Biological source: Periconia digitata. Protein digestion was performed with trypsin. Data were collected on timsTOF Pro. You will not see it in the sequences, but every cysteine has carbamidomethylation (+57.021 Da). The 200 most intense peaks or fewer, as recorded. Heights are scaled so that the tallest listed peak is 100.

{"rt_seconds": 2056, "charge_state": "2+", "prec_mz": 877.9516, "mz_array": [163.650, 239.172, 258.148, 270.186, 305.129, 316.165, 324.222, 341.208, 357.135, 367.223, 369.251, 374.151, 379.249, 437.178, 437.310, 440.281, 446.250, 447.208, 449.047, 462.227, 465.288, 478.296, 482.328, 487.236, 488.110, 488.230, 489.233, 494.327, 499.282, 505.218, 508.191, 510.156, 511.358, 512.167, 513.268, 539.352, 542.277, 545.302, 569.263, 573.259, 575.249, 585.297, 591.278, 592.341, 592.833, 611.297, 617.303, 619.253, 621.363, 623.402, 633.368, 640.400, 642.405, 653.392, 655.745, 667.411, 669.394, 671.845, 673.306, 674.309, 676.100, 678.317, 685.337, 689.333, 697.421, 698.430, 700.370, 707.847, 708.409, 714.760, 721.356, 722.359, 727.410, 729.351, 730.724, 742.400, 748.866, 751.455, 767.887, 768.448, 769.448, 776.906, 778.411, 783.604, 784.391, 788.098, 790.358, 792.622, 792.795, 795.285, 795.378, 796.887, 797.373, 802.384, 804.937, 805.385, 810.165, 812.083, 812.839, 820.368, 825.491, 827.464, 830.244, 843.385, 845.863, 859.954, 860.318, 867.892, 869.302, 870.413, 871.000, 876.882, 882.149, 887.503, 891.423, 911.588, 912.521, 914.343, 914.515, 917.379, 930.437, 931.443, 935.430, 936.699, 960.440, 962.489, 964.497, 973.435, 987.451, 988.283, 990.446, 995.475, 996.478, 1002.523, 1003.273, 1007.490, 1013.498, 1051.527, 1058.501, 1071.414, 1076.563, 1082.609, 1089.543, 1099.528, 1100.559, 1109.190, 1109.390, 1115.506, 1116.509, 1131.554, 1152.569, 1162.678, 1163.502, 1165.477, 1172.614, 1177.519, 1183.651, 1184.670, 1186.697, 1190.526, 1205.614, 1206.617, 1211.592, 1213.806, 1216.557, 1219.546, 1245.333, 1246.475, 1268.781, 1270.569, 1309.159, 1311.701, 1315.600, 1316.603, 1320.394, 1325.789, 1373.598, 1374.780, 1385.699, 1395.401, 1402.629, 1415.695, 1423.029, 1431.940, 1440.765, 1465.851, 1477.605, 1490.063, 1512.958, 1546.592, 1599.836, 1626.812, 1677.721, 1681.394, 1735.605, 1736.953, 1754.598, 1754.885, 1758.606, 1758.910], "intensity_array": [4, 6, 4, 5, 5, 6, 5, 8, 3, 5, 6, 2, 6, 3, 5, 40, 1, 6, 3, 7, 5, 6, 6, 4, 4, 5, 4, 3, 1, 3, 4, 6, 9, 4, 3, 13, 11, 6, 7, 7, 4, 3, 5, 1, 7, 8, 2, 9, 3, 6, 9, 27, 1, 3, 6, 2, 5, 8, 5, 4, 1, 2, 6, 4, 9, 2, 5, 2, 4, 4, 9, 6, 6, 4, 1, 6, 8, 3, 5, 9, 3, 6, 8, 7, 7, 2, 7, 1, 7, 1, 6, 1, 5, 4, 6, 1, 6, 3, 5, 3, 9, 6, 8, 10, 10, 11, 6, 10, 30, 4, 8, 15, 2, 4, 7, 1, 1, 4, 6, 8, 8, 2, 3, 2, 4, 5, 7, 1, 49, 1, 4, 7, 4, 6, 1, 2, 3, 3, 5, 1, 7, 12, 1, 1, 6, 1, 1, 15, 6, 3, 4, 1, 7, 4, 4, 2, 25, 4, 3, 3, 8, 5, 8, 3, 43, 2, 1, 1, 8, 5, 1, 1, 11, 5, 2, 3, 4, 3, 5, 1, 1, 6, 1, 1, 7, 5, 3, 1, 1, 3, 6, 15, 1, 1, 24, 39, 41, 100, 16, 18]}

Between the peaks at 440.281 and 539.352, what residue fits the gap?
They sit 99.071 apart, and that matches valine (V) (residue mass 99.068).

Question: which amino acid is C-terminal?
Histidine, H.

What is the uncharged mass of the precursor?
1753.889 Da, where the mass equals 2 times (m/z − 1.00728).

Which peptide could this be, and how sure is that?
GLVAVVTGAGSGLGEIM(+15.99)AH 0.98

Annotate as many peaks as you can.
374.151 y3, 487.236 y4, 673.306 y6, 843.385 y8, 930.437 y9, 987.451 y10, 1058.501 y11, 1115.506 y12, 1216.557 y13, 1315.600 y14, 707.847 y15++, 270.186 b3, 440.281 b5, 539.352 b6, 640.400 b7, 697.421 b8, 768.448 b9, 825.491 b10, 912.521 b11, 1082.609 b13, 1599.836 b18, 511.358 a6, 369.251 internal-VAVV, 674.309 y6 isotope, 698.430 b8 isotope, 769.448 b9 isotope, 931.443 y9 isotope, 1116.509 y12 isotope, 1316.603 y14 isotope